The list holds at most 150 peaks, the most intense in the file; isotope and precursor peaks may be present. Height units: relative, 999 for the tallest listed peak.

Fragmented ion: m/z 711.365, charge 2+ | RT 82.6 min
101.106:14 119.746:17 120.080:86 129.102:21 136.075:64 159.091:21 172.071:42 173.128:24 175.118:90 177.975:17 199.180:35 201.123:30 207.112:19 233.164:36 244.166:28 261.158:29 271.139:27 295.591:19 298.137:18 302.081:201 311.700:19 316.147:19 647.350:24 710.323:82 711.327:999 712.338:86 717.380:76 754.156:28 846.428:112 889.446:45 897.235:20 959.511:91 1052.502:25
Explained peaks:
175.118  y1 +R
717.380  y6
846.428  y7 +E
959.511  y8 +L
201.123  b2 +VT
316.147  b3 +D
298.137  b3-H2O
173.128  a2
233.164  internal-FL-CO
261.158  internal-FL
120.080  Imm-F
Call: VTDFLETQLAER 99%
Theoretical neutral mass: 1420.7198 Da | Explained intensity: 25% | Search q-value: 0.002 | From protein: HPr kinase/phosphorylase (hprK, A0A3Q8CSG7) | Species: Liquorilactobacillus hordei | Observed mass: 1420.715 Da | Residues whose order the peaks leave open: V1-T2, T7-E11

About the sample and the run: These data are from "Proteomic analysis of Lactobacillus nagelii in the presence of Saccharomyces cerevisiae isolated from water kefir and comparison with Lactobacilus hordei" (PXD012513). The sample: organism: Liquorilactobacillus hordei; strain: TMW 1.1822; material: whole culture cells; treatment: none (single culture); time: 10 hour; medium: water kefir medium. The enzyme used for digestion was trypsin. Measured on Q Exactive HF (HCD).